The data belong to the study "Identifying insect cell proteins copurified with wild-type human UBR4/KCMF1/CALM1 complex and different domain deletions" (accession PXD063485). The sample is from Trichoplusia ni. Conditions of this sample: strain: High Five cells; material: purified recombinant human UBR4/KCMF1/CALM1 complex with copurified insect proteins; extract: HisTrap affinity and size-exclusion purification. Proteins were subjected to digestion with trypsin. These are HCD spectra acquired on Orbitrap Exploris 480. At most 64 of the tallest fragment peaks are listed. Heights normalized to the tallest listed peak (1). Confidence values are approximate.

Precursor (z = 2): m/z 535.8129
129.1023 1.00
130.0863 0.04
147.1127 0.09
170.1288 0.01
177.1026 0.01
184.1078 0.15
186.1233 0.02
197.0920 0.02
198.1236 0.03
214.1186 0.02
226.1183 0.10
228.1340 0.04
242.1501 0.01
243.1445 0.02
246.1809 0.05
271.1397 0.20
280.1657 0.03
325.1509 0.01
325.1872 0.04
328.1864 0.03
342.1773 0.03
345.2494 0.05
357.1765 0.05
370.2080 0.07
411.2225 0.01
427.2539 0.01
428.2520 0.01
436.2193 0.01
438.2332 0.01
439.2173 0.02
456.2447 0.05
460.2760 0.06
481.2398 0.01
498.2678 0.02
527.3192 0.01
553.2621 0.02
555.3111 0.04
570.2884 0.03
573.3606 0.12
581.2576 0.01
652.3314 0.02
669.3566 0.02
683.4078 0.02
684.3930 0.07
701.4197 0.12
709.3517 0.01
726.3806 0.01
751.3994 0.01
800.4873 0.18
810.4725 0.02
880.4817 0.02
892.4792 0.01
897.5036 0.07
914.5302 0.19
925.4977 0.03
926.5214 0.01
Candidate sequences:
  [Carbamidomethyl]-VNVQLDVVK (85%)
  something unlisted (15%)
PTMs: carbamidomethylation on the N-terminus | Theoretical neutral mass: 1069.6132 Da | Error: -1.8 ppm | From protein: Ankyrin repeat domain-containing protein 17 isoform X1 (LOC113496677, A0A7E5VUF2) | Residues: 15-23 | Stretches of unproven order: none
Labelled peaks: 129.1023 (a1), 130.0863 (y1-NH3), 147.1127 (y1), 186.1233 (NV-CO internal), 214.1186 (NV internal), 228.1340 (VQ internal), 242.1501 (QL internal), 243.1445 (a2), 246.1809 (y2), 271.1397 (b2), 328.1864 (LDV internal), 342.1773 (NVQ internal), 345.2494 (y3), 357.1765 (QLD internal), 370.2080 (b3), 427.2539 (LDVV internal), 456.2447 (VQLD internal), 460.2760 (y4), 481.2398 (b4-NH3), 498.2678 (b4), 573.3606 (y5), 683.4078 (y6-H2O), 684.3930 (y6-NH3), 701.4197 (y6), 709.3517 (b6-NH3), 726.3806 (b6), 800.4873 (y7), 897.5036 (y8-NH3), 914.5302 (y8)